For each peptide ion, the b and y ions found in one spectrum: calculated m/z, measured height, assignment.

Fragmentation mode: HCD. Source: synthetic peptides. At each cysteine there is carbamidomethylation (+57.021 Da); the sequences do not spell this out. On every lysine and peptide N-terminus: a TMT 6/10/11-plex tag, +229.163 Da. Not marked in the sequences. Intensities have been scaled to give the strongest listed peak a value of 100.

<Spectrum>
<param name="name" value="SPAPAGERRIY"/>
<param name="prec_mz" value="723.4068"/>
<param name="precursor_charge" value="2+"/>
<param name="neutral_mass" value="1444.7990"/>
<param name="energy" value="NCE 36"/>
<moz>182.081 317.202 451.266 481.264 485.292 498.277 565.309 576.328 607.367 632.870 653.382 710.403 793.432 839.446 961.521 995.547 1032.558 1129.611</moz>
<I>4 100 31 8 42 10 47 44 51 18 15 14 14 51 29 17 7 89</I>
<annotation>"y1" "b1" "y3" "y8 2+" "b3" "b8 2+" "y10 2+" "b9 2+" "y4" "b10 2+" "b5" "b6" "y6" "b7" "y8" "b8" "y9" "y10"</annotation>
</Spectrum>

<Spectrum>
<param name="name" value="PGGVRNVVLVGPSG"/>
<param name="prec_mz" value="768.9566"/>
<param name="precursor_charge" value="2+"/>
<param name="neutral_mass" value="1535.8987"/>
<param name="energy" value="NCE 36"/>
<moz>163.071 260.124 317.146 384.244 416.214 455.277 504.811 529.298 540.334 561.353 610.887 639.398 687.925 696.435 731.441 810.478 909.547 997.579 1008.615 1121.699 1153.669 1210.690 1220.768 1277.789</moz>
<I>7 74 57 4 10 18 59 3 5 100 57 44 4 3 11 2 4 2 15 24 1 3 20 18</I>
<annotation>"y2" "y3" "y4" "b2" "y5" "b7 2+" "b8 2+" "y6" "b4" "b9 2+" "b10 2+" "b11 2+" "b12 2+" "b5" "b13 2+" "b6" "b7" "y10" "b8" "b9" "y12" "y13" "b10" "b11"</annotation>
</Spectrum>

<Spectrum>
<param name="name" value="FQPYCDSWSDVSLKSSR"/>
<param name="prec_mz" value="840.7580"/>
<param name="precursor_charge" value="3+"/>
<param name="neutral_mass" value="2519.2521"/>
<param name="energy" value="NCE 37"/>
<moz>175.119 262.151 349.183 377.239 453.782 503.316 505.297 602.350 604.346 697.385 706.441 740.901 765.413 819.525 878.430 906.557 925.444 959.962 1005.625 1008.488 1040.471 1072.518 1120.652 1127.503 1173.578 1207.684 1393.764 1480.796 1515.641 1595.823 1755.853</moz>
<I>13 4 9 49 7 86 100 5 9 6 8 68 28 6 11 30 6 9 31 72 64 6 24 28 14 34 12 13 24 9 6</I>
<annotation>"y1" "y2" "y3" "b1" "y6 2+" "y7 2+" "b2" "b3" "y9 2+" "y10 2+" "y4" "y11 2+" "b4" "y5" "y13 2+" "y6" "b5" "y14 2+" "y7" "y15 2+" "b6" "y16 2+" "y8" "b7" "b16 2+" "y9" "y10" "y11" "b10" "y12" "y13"</annotation>
</Spectrum>

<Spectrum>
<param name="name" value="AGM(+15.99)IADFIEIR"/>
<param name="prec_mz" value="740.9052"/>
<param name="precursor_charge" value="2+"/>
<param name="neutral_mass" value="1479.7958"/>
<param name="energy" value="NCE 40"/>
<moz>175.119 288.203 301.207 339.203 358.229 417.246 505.264 530.330 618.348 677.398 689.385 792.425 804.412 863.462 951.481 976.546 1064.565 1193.607</moz>
<I>57 100 27 1 18 5 7 3 3 72 3 5 12 7 5 8 1 1</I>
<annotation>"y1" "y2" "b1" "y5 2+" "b2" "y3" "b3" "y4" "b4" "y5" "b5" "y6" "b6" "y7" "b7" "y8" "b8" "b9"</annotation>
</Spectrum>

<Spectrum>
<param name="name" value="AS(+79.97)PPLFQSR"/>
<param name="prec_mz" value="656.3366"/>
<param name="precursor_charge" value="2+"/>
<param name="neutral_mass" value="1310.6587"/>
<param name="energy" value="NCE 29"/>
<moz>175.119 262.151 301.207 390.210 468.206 537.278 747.415 775.395 844.468 922.464 1050.522 1137.554</moz>
<I>8 3 14 2 49 2 3 4 100 2 1 1</I>
<annotation>"y1" "y2" "b1" "y3" "b2" "y4" "y6" "b5" "y7" "b6" "b7" "b8"</annotation>
</Spectrum>

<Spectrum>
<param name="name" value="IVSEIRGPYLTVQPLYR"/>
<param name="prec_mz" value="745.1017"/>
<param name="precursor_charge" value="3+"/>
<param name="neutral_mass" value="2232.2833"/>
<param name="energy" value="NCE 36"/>
<moz>175.119 343.254 442.323 464.295 529.355 548.319 658.397 676.378 679.406 729.930 771.481 775.446 779.464 788.454 843.493 876.494 896.491 946.025 948.561 989.578 1030.093 1249.694 1306.715</moz>
<I>45 27 18 27 9 27 55 9 9 27 18 18 27 100 82 36 18 45 18 18 18 18 36</I>
<annotation>"y1" "b1" "b2" "b6 2+" "b3" "y4" "b4" "y5" "b10 2+" "b11 2+" "b5" "y6" "b12 2+" "y13 2+" "b13 2+" "y7" "y15 2+" "y16 2+" "b15 2+" "y8" "b16 2+" "y10" "y11"</annotation>
</Spectrum>